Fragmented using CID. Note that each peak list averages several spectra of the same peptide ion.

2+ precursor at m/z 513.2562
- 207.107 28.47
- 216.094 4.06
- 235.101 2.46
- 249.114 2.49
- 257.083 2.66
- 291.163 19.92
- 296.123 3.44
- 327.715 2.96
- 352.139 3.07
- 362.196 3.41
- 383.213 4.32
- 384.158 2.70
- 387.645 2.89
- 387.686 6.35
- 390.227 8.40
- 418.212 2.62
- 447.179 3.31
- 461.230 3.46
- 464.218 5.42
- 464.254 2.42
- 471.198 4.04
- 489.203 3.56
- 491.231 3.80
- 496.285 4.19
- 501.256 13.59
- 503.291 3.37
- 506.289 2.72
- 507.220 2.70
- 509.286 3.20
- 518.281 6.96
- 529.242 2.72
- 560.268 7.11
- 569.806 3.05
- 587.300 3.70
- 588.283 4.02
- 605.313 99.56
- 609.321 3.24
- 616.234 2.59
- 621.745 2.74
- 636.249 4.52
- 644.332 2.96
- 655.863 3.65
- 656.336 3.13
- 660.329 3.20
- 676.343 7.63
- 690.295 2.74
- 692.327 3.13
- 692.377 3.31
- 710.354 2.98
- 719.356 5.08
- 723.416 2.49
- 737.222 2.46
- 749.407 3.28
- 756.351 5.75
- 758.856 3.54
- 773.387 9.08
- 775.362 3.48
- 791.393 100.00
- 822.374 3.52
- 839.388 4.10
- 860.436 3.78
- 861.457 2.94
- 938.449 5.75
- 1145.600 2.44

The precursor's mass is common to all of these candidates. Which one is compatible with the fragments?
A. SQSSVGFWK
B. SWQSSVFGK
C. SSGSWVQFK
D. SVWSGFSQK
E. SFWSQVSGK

The answer is E, SFWSQVSGK. Matched b and y ions per candidate: 3 for A, 3 for B, 1 for C, 4 for D and 8 for E.

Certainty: 99%
Assigned peaks: 791.393 is y7, 605.313 is y6, 207.107 is a2, 291.163 is y3, 501.256 is y5-NH3, 773.387 is y7-H2O, 390.227 is y4, 518.281 is y5, 387.686 is y7-NH3^2, 938.449 is y8, 636.249 is b5, 216.094 is int SQ, 588.283 is y6-NH3, 587.300 is y6-H2O, 822.374 is b7, 461.230 is y8-NH3^2, 235.101 is b2